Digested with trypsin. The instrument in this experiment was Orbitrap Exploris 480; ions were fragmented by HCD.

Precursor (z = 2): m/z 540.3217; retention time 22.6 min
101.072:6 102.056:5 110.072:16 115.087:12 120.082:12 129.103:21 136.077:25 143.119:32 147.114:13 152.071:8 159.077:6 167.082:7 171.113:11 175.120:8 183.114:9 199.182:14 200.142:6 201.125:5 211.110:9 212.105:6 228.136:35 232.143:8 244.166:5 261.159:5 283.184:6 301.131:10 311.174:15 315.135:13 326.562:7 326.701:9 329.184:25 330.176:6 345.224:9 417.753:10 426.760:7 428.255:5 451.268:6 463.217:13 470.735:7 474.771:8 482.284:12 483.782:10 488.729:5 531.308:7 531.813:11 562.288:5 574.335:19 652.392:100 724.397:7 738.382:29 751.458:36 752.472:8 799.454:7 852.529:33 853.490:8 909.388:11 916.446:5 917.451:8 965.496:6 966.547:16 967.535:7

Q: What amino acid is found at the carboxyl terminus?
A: R, that is, arginine.

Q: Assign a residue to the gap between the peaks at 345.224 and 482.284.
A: Delta = 137.060; match: histidine (H) (residue mass 137.059).

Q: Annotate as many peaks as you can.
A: y(1) +R at 175.120, y(2) +G at 232.143, y(3) +L at 345.224, y(4) +H at 482.284, y(6) +LG at 652.392, y(6)++ at 326.701, y(7) +V at 751.458, y(8)++ +T at 426.760, y(9) +N at 966.547, y(9)++ at 483.782, b(2) +LN at 228.136, b(3) +T at 329.184, b(4) +V at 428.255, y(8)-H2O++ at 417.753, y(9)-H2O++ at 474.771, b(2)-NH3 at 211.110, b(3)-H2O at 311.174, a(2) at 200.142, precursor-H2O++ at 531.308, precursor-NH3++ at 531.813, int. LG-CO at 143.119, int. LG at 171.113, int. TV-H2O at 183.114, int. TV at 201.125, imm(H) at 110.072

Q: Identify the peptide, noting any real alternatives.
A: LNTVLGHLGR
Confidence: 0.99